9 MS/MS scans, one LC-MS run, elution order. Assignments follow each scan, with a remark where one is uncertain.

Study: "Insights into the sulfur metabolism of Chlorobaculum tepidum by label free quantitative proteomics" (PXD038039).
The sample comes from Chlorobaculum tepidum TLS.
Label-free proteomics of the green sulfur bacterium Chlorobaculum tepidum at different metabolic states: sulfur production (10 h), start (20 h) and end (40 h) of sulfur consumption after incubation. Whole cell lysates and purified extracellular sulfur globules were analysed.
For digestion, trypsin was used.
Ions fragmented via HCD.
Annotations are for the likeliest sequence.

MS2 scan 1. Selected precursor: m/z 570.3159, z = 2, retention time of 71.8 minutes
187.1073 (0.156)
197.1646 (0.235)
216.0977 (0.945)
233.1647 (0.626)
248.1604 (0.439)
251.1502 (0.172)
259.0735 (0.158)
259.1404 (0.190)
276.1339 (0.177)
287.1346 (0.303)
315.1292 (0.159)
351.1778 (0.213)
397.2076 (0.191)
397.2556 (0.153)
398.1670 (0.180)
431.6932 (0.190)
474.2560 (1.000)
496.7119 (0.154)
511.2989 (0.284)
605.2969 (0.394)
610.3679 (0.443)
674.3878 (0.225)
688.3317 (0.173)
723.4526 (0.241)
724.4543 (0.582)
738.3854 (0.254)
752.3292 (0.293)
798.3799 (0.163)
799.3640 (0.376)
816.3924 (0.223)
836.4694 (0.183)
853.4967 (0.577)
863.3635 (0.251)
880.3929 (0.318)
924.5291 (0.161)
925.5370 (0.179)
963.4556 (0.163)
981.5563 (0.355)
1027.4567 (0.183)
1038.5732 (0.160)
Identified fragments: b3 = 216.0977, a4 = 259.1404, b4 = 287.1346, int(GGAE) = 315.1292, int(VNH) = 351.1778, y3 = 397.2556, b5-H2O = 398.1670, y4 = 511.2989, y5 = 610.3679, y6 = 723.4526, y6 M+1 = 724.4543
Match: TGGAEIVNHLK picked at isotope +1
Certainty: 0.99
Lower-ranked matches: n/a

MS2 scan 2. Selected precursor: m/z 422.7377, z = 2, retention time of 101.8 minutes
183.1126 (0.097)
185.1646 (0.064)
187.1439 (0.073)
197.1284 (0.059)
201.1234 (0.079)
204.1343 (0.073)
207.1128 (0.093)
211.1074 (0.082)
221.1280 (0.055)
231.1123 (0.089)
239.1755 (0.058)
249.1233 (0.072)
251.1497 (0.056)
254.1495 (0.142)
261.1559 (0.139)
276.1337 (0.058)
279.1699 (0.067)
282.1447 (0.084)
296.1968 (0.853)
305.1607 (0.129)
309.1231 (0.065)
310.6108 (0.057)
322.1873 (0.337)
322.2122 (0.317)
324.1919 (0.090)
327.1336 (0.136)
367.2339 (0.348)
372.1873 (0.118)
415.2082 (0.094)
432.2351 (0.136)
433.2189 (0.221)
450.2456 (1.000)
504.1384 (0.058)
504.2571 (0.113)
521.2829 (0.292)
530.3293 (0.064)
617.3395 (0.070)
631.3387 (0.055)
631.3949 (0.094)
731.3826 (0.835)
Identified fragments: a2 = 183.1126, b2 = 211.1074, int(QF) = 276.1337, int(D(-h2o)LA) = 282.1447, a3 = 296.1968, y2-NH3 = 305.1607, y2 = 322.1873, b3 = 324.1919, y3-H2O = 432.2351, y3-NH3 = 433.2189, y3 = 450.2456, y4-NH3 = 504.2571, y4 = 521.2829, y5-NH3 = 617.3395, y6 = 731.3826
Match: LD(-h2o)LAQFR
Certainty: 0.90
Lower-ranked matches: n/a

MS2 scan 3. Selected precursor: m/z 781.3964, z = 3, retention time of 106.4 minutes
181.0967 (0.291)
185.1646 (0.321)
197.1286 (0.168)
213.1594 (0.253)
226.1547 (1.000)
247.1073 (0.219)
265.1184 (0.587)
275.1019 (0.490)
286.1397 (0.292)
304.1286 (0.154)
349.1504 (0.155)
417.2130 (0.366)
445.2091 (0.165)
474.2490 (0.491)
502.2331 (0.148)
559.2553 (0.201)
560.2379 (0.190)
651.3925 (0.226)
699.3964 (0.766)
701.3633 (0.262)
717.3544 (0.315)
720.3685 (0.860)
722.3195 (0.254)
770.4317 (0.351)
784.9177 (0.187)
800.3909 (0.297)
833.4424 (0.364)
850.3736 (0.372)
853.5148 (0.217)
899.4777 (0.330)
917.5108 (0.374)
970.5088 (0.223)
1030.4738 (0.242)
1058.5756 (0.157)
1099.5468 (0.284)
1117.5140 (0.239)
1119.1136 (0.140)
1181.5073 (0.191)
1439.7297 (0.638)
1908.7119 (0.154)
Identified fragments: int(VP) = 197.1286, int(PK) = 226.1547, a2 = 265.1184, b2-H2O = 275.1019, int(GID) = 286.1397, b4-H2O = 445.2091, y4 = 474.2490, b5-H2O = 560.2379, y6 = 699.3964, y14²⁺ = 720.3685, y7 = 770.4317, y8 = 899.4777, y9 = 970.5088, y10 = 1099.5468, y14 = 1439.7297
Match: EYGIDVPKPGSVEAEAPKPMAR picked at isotope +1
Certainty: 0.90
Lower-ranked matches: n/a

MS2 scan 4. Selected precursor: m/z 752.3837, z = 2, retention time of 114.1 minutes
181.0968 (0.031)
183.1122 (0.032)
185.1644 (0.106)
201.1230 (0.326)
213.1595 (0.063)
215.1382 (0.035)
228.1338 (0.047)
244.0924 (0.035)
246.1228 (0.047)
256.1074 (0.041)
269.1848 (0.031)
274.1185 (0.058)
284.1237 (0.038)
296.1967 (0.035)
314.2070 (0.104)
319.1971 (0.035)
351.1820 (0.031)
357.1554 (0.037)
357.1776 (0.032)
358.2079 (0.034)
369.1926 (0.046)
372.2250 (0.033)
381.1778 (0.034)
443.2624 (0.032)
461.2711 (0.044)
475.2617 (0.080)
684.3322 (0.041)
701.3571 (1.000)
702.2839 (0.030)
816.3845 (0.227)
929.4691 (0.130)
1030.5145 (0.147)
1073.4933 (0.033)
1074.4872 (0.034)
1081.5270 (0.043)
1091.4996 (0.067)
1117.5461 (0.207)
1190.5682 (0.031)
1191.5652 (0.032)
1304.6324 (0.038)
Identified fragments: b2-H2O = 183.1122, b2 = 201.1230, b3-H2O = 296.1967, b3 = 314.2070, y3 = 319.1971, y4-H2O = 372.2250, y5-H2O = 443.2624, y5 = 461.2711, y8-NH3 = 816.3845, b8-NH3 = 929.4691, y10-H2O = 1073.4933, y10-H2O M+1 = 1074.4872, y10 = 1091.4996, y11 = 1190.5682, y11 M+1 = 1191.5652
Match: TVLVEEFQD(-h2o)AATAK
Certainty: 0.20
Lower-ranked matches: TVLVE(-h2o)EFQDAATAK (confidence 0.10); TVLVEE(-h2o)FQDAATAK (confidence 0.10); anything else (confidence 0.60)

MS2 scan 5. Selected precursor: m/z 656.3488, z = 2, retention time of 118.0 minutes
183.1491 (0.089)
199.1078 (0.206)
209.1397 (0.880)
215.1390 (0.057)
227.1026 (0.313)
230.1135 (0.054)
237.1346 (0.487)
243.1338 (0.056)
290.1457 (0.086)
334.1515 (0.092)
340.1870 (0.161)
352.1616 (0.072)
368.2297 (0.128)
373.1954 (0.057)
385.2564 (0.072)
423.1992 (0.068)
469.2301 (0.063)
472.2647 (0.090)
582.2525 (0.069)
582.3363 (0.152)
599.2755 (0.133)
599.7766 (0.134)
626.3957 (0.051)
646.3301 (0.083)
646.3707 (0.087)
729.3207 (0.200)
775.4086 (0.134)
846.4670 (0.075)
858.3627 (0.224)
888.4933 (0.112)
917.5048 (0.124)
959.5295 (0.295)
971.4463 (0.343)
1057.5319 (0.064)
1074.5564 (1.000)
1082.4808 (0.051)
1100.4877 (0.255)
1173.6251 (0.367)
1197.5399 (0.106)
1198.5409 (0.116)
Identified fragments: a2 = 209.1397, int(LE-CO) = 215.1390, b2 = 237.1346, int(LE) = 243.1338, b3-H2O = 334.1515, b3 = 352.1616, y3-NH3 = 368.2297, y3 = 385.2564, b4 = 423.1992, y5 = 646.3707, y6 = 775.4086, y7 = 888.4933, y8 = 959.5295, y9-NH3 = 1057.5319, y9 = 1074.5564, y10 = 1173.6251
Match: HVDALENFPLR picked at isotope +1
Certainty: 0.99
Lower-ranked matches: n/a

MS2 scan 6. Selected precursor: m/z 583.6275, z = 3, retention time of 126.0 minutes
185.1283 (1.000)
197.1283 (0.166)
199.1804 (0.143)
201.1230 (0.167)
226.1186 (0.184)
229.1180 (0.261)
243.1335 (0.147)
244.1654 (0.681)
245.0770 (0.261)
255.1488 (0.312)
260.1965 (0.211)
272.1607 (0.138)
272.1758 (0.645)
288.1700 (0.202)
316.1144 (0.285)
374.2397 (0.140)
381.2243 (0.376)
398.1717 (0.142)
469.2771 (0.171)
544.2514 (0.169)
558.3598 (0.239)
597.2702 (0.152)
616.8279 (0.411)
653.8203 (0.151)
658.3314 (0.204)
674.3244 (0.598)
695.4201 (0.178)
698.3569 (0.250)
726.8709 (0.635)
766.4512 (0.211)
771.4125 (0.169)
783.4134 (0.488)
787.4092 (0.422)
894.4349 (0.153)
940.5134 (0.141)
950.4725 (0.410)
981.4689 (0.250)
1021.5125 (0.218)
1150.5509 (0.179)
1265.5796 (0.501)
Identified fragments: b2 = 185.1283, y2 = 244.1654, int(DEA) = 316.1144, int(INYH(ox)) = 544.2514, y5 = 674.3244, y6 = 787.4092, y7 = 950.4725, y8 = 1021.5125, y9 = 1150.5509, y10 = 1265.5796
Match: AIWLDEAYINYH(ox)PK
Certainty: 0.30
Lower-ranked matches: anything else (confidence 0.70)

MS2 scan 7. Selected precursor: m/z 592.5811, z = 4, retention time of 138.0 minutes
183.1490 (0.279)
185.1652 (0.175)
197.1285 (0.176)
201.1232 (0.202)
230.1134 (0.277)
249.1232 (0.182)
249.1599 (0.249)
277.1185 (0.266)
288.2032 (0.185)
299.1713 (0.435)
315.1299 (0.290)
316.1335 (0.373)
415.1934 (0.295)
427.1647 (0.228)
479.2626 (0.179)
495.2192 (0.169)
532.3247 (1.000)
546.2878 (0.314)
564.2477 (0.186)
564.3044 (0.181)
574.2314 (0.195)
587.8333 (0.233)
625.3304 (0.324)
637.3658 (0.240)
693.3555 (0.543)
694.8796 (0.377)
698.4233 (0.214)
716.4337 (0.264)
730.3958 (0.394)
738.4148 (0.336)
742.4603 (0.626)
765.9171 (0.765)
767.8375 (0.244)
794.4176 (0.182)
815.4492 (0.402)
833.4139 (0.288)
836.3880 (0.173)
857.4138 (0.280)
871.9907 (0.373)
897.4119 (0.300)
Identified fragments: b4 = 415.1934, b5-NH3 = 495.2192, y10²⁺ = 587.8333, b6 = 625.3304, y11²⁺ = 637.3658, y12²⁺ = 694.8796, y13²⁺ = 730.3958, b7 = 738.4148, y14²⁺ = 765.9171, y15²⁺ = 815.4492, y16²⁺ = 871.9907
Match: N(deam)GKNPILVAADVYRPAAVEQLK
Certainty: 0.50
Lower-ranked matches: NGKN(deam)PILVAADVYRPAAVEQLK (confidence 0.20); anything else (confidence 0.30)

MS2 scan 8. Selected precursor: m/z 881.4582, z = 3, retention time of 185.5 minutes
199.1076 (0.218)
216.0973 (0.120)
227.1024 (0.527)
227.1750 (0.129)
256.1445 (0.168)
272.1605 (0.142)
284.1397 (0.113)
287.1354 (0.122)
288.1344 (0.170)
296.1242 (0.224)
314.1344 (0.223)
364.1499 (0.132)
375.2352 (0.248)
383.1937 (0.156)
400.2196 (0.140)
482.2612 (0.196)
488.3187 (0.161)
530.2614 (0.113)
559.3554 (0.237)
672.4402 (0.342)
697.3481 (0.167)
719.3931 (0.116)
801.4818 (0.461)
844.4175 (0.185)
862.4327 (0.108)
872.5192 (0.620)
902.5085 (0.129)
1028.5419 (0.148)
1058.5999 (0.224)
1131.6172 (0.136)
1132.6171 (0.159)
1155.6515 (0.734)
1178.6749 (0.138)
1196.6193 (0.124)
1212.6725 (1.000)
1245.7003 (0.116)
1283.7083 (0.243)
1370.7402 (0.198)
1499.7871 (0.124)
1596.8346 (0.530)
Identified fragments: int(PE-CO) = 199.1076, b2 = 216.0973, int(PE) = 227.1024, int(PW-CO) = 256.1445, int(SAL) = 272.1605, int(PW) = 284.1397, b3 = 287.1354, int(PES-H2O) = 296.1242, int(PES) = 314.1344, int(SEF) = 364.1499, y3 = 375.2352, b4-NH3 = 383.1937, b4 = 400.2196, b5-NH3 = 482.2612, y4 = 488.3187, y5 = 559.3554, y6 = 672.4402, b7-H2O = 697.3481, y7 = 801.4818, b8-H2O = 844.4175, b8 = 862.4327, y8 = 872.5192, b10-H2O = 1028.5419, y9 = 1058.5999, y10 = 1155.6515, y11 = 1212.6725, y12 = 1283.7083, y13 = 1370.7402, y14 = 1499.7871, y15 = 1596.8346
Match: QSALVSEFIAPESAGPWAELAISLR
Certainty: 0.90
Lower-ranked matches: n/a

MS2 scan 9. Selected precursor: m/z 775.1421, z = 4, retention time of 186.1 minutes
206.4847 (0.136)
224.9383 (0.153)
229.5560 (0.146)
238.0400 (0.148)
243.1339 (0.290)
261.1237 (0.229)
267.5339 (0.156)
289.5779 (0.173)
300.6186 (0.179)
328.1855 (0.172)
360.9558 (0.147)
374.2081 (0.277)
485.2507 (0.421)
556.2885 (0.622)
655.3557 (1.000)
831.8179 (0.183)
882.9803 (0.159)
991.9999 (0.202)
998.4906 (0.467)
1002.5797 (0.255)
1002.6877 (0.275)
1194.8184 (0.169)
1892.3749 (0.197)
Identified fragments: int(LE) = 243.1339, b2 = 261.1237, y5²⁺ = 328.1855, b3 = 374.2081, y3 = 485.2507, y4 = 556.2885, y5 = 655.3557, y8 = 998.4906
Match: YPIYILELEKEETSFGSVDDIVAYFR picked at isotope +1
Certainty: 0.60
Lower-ranked matches: anything else (confidence 0.40)